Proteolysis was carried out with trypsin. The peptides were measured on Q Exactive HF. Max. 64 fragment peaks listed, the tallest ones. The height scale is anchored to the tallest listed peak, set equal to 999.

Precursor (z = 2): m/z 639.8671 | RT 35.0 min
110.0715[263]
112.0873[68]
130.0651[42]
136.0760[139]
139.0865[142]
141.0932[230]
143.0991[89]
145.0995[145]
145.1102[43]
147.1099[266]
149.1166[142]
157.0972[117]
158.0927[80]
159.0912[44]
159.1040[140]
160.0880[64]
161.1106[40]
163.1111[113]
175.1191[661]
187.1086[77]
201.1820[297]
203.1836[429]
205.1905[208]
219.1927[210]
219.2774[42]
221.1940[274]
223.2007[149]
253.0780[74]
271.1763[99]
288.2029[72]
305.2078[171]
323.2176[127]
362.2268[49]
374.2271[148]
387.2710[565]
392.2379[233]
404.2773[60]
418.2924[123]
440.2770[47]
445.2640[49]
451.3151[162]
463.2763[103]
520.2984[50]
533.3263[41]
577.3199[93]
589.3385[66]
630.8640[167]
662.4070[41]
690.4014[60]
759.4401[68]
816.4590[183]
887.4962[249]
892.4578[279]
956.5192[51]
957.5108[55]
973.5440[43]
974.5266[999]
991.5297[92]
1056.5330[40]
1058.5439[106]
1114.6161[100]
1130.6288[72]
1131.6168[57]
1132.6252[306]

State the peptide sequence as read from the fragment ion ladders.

The precursor ion at m/z 639.8671 carries charge 2+, so its neutral mass is 1277.720 Da.

Stepping through the y ions from the C-terminus, beginning from water plus a proton (19.018):
y1 175.1191: +156.1013 = R
y2 288.2029: +113.0838 = L/I
y3 387.2710: +99.0681 = V
y5 589.3385: +202.0675 = possibly A + M, or D + S (order not shown)
y7 759.4401: +170.1016 = possibly A + V, or G + L/I (order not shown)
y8 816.4590: +57.0189 = G
y9 887.4962: +71.0372 = A
Last y ion to whole peptide (MH+): 391.23 = S with the terminal +304.21

Reading from the N-terminal end, the b series starts at a proton (1.007):
b1 392.2379: +391.2306 = S with the terminal +304.21
b2 463.2763: +71.0384 = A
b3 520.2984: +57.0221 = G
b4 577.3199: +57.0215 = G
b5 690.4014: +113.0815 = L/I
b7 892.4578: +202.0564 = possibly D + S (order not shown)
b8 991.5297: +99.0719 = V
From the last b ion up to MH+ less water: 269.19 = possibly L/I + R (order not shown)

Combined: [iTRAQ8plex]-SAGGL[gap 202.0564]VLR. These steps give only the mass of each gap. L = Leu or Ile.

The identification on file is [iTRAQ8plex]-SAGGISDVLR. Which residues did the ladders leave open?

SD accounts for the 202.0564 gap (calc. 202.059).
Calculated mass 1277.725 Da; observed 1277.720 Da.

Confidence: 0.99
Assignments:
y(1) 175.1191
y(3) 387.2710
b(7) 892.4578
y(9) 887.4962
b(1) 392.2379
y(8) 816.4590
prec-H2O^2 630.8640
b(2) 463.2763
y(2)-NH3 271.1763
b(4) 577.3199
b(8) 991.5297
y(1)-NH3 158.0927
y(2) 288.2029
immonium R-NH3 112.0873
y(7) 759.4401
y(5) 589.3385
b(5) 690.4014
b(3) 520.2984
b(2)-H2O 445.2640
b(8)-H2O 973.5440
a(5) 662.4070